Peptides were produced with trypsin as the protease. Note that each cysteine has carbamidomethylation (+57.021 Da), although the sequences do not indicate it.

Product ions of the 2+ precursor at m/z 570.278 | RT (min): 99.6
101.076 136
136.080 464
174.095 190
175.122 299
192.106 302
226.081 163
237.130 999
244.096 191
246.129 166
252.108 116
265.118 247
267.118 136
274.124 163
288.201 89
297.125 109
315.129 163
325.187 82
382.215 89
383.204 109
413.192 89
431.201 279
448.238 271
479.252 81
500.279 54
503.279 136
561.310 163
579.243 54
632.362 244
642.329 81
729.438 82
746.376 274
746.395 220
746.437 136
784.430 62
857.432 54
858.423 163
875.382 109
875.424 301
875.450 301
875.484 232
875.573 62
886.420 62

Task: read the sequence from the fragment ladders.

A precursor at m/z 570.278 with charge 2+ means a neutral mass of 1138.541 Da.

Reading the y ions from the C-terminus, with water plus a proton (19.018) as the start:
y1 175.122: +156.104 = R
y2 288.201: +113.079 = L/I
y3 448.238: +160.037 = C(+57.02)
y4 561.310: +113.072 = L/I
y5 632.362: +71.052 = A
y6 746.395: +114.033 = N
y7 875.450: +129.055 = E
Step from the final y ion to the whole peptide (MH+): 264.10 = a gap that could be T + Y

Beginning at a proton (1.007), read the b ions from the N-terminus:
b2 265.118: +264.111 = a gap that could be T + Y
b 579.243: +314.125 = a gap that could be Q + W

That gives [264.111]ENALCLR; these steps do not settle the rest. Leu and Ile weigh the same, so both are written L.

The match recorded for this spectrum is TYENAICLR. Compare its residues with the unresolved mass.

TY accounts for the 264.111 gap (calc. 264.111).
Peptide mass: 1138.544 Da (calculated).

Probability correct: 99%
Peak assignments: 175.12 is y1, 265.12 is b2, 288.20 is y2, 315.13 is int. ENA, 431.20 is y3-NH3, 448.24 is y3, 561.31 is y4, 579.24 is b5, 632.36 is y5, 746.40 is y6, 857.43 is y7-H2O, 858.42 is y7-NH3, 875.45 is y7